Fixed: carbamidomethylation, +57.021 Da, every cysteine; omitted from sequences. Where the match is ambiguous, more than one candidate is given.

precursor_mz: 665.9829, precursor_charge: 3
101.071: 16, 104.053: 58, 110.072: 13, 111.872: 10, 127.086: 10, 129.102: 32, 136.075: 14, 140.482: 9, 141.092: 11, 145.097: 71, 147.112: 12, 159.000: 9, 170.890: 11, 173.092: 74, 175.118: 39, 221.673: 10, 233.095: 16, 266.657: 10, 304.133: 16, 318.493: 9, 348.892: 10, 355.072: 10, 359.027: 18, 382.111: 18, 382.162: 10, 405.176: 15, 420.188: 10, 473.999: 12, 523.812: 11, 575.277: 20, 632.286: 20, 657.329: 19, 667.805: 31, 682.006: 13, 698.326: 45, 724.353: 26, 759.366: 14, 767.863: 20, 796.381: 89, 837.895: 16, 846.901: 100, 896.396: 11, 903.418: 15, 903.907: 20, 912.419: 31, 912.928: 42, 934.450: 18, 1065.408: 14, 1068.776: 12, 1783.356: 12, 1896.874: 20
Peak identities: 175.12 is y1; 698.33 is y6; 934.45 is y8; 632.29 is y11^2; 667.81 is y12^2; 724.35 is y13^2; 767.86 is y14^2; 796.38 is y15^2; 846.90 is y16^2; 912.42 is y17^2; 173.09 is b2; 304.13 is b3; 405.18 is b4; 759.37 is y14-NH3^2; 837.90 is y16-H2O^2; 903.42 is y17-H2O^2; 903.91 is y17-NH3^2; 145.10 is a2; 233.10 is internal-MT; 101.07 is Imm-Q; 104.05 is Imm-M; 110.07 is Imm-H; 912.93 is y17^2 13C
Suggested sequence: TAMTGSLADVDHVGHNSQR, 99%
PTMs: none | Elemental formula: C80H130N28O30S | Precursor error: +2.0 ppm | Bonds covered: 10 of 18 | Stretches of unproven order: T1-A2, D9-D11, H12-V13, G14-Q18

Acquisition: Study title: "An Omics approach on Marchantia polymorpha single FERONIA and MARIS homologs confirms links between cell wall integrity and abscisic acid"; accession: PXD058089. Species of origin: Marchantia polymorpha. The protease here was trypsin. Acquired on Q Exactive Plus with HCD.